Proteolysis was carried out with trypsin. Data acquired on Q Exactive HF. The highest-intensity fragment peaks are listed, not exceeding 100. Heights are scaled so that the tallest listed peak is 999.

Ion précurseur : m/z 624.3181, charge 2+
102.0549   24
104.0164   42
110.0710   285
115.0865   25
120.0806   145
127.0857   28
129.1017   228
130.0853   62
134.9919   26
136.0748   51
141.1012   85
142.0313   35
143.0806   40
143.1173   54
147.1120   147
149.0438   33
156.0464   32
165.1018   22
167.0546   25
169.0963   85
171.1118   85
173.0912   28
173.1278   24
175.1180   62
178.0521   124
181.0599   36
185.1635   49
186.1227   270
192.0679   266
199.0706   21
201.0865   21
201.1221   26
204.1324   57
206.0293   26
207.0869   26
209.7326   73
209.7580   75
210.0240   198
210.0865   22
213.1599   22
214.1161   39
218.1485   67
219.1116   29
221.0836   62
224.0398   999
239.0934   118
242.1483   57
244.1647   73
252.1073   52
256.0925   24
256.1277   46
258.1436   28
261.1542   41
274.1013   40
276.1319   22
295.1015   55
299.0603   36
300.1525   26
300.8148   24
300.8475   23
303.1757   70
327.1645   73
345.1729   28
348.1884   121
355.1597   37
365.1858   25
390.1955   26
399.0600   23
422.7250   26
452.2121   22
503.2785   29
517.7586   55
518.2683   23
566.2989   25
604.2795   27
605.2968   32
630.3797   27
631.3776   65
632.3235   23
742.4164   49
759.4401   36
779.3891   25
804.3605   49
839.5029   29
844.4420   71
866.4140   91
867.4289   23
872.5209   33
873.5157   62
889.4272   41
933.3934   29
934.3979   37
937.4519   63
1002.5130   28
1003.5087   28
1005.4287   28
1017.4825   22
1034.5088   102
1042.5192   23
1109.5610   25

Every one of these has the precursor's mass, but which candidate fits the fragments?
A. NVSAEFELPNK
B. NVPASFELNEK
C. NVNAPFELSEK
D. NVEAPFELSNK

Answer: B, NVPASFELNEK. The b and y ion matches total 5 for A, 10 for B, 4 for C and 6 for D.

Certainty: almost certain
Peak assignments: a2+ 186.1227, y1-H2O+ 129.1017, y1+ 147.1120, immonium F 120.0806, y9+ 1034.5088, y7+ 866.4140, y8+ 937.4519, y1-NH3+ 130.0853, y9++ 517.7586, b2+ 214.1161, y4+ 503.2785, y2-H2O+ 258.1436, y3+ 390.1955, y6+ 779.3891, immonium E 102.0549, y5+ 632.3235, y9-NH3+ 1017.4825, b5-NH3+ 452.2121